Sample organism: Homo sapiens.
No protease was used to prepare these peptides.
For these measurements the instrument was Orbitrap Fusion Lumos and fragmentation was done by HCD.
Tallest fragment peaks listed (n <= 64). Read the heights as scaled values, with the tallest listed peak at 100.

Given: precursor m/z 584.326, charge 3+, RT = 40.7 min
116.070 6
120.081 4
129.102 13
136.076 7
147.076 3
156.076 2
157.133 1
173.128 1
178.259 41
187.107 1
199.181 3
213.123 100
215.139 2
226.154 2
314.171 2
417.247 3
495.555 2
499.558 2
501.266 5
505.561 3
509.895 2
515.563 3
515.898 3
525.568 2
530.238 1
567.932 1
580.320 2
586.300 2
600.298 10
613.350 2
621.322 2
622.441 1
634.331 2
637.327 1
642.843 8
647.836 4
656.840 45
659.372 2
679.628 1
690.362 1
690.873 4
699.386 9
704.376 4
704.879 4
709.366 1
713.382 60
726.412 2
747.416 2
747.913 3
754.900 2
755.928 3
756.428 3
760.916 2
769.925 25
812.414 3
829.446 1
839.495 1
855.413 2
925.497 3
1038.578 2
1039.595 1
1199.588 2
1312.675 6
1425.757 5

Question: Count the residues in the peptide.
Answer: 16 residues in total.

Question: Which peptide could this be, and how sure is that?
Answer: KKDEPKSGEEALIIPP (99%)

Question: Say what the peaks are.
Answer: 116.070: y_1 | 129.102: b_2++ | 213.123: y_2 | 226.154: internal PK | 314.171: internal EAL | 501.266: b_4 | 600.298: b_11++ | 647.836: b_12-H2O++ | 656.840: b_12++ | 704.376: b_13-H2O++ | 704.879: b_13-H2O++ iso1 | 713.382: b_13++ | 726.412: b_6 | 760.916: b_14-H2O++ | 769.925: b_14++ | 1199.588: b_11 | 1312.675: b_12 | 1425.757: b_13

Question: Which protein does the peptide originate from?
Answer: Integral membrane protein 2B (ITM2B, Q9Y287), residues 16 to 31.

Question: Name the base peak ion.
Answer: m/z 213.123 is assigned as y_2, that is, the last 2 residues (PP), charge 1+.

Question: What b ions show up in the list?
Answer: b2, b4, b6, b11, b12, b13 and b14.